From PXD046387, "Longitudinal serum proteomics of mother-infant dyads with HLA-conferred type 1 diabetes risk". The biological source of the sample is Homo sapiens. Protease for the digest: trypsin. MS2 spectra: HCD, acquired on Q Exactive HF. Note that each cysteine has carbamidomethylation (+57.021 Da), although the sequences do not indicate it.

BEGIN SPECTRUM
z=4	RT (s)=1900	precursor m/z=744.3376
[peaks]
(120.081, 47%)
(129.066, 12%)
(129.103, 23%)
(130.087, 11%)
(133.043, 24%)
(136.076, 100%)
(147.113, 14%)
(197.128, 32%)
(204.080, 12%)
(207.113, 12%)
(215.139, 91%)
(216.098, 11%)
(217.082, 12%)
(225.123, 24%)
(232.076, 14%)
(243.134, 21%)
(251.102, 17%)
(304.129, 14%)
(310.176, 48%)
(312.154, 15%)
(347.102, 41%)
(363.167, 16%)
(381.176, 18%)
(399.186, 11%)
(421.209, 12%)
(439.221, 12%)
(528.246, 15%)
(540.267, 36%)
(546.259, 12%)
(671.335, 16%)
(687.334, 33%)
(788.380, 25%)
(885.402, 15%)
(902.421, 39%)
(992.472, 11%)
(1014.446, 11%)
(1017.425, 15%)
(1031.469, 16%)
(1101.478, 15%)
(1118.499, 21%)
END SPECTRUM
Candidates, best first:
- ELSSFIDKGQELCADYSENTFTEYK (confidence 0.90)
Mods: only the fixed ones; Monoisotopic mass: 2973.3226 Da; Error: -0.4 ppm; Intensity explained: 85%; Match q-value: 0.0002; Protein match: Vitamin D-binding protein (GC, P02774); Taxon: Homo sapiens
Ion assignments:
m/z 136.08: immonium Y
m/z 215.14: a2
m/z 310.18: y2
m/z 120.08: immonium F
m/z 347.10: int(CAD)
m/z 902.42: y7
m/z 540.27: y4
m/z 687.33: y5
m/z 788.38: y6
m/z 133.04: immonium C(cam)
m/z 225.12: b2-H2O
m/z 129.10: y1-H2O
m/z 243.13: b2
m/z 1118.50: y9
m/z 251.10: int(YS)
m/z 363.17: int(NTF)
m/z 1031.47: y8
m/z 885.40: y7-NH3
m/z 312.15: b3-H2O
m/z 1101.48: y9-NH3
m/z 147.11: y1
m/z 232.08: int(CA)
m/z 421.21: y3-H2O
m/z 439.22: y3
m/z 546.26: b5-H2O
m/z 204.08: int(CA-CO)
m/z 217.08: int(SE)
m/z 399.19: b4-H2O
m/z 216.10: int(NT)
m/z 1014.45: y8-NH3
m/z 130.09: y1-NH3